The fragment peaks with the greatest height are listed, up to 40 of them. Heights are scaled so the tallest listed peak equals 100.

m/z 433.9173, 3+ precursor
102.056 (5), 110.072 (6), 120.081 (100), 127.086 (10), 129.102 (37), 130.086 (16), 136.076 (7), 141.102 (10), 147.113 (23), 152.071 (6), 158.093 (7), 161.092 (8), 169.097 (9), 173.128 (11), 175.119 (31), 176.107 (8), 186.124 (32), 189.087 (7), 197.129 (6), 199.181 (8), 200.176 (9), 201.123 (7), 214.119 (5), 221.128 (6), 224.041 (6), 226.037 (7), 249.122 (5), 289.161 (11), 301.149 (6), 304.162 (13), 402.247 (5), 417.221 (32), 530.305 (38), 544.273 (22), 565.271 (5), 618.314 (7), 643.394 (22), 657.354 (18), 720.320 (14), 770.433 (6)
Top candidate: KGDTAAILLQNR, probability 99%
PTMs: none; Theoretical neutral mass: 1298.7306 Da; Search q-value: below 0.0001; Protein's organism: Bacillus subtilis; Precursor neutral mass: 1298.730 Da; Order taken from the database: K1-G2, T4-A6
Explained peaks:
175.12 → y1
289.16 → y2
417.22 → y3
530.31 → y4
643.39 → y5
186.12 → b2
301.15 → b3
544.27 → b6
657.35 → b7
770.43 → b8
158.09 → y1-NH3
169.10 → b2-NH3

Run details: The sample derives from Bacillus subtilis subsp. subtilis str. 168. Digestion protease: trypsin. Tandem mass spectra were obtained on Q Exactive.